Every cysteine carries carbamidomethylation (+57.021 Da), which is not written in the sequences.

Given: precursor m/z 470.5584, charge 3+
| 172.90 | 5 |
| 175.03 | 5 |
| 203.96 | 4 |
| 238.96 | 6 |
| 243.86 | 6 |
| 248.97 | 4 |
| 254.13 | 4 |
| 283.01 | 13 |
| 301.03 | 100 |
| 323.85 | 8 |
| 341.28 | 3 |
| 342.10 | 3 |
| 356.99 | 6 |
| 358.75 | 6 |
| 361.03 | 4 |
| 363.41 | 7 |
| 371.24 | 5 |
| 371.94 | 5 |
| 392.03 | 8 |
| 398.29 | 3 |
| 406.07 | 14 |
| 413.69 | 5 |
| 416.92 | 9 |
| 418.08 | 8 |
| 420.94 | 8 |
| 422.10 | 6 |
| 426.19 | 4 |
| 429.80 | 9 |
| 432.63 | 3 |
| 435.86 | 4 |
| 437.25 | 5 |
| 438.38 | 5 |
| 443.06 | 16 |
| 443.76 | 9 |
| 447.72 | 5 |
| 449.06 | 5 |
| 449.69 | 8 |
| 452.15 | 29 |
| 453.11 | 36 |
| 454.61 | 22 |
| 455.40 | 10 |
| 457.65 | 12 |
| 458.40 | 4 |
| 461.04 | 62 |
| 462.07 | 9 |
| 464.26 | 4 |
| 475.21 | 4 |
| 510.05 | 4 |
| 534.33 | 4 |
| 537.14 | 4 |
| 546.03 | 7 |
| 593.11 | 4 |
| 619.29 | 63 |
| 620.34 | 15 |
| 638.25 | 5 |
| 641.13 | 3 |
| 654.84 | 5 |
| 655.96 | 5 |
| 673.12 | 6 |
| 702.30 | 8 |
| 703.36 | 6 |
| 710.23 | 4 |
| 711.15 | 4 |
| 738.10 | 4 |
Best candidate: unidentified
Measured neutral mass: 1408.653 Da

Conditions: The digestion used trypsin. Fragmented using CID. Low-resolution MS/MS; allow 0.5 m/z on fragment masses.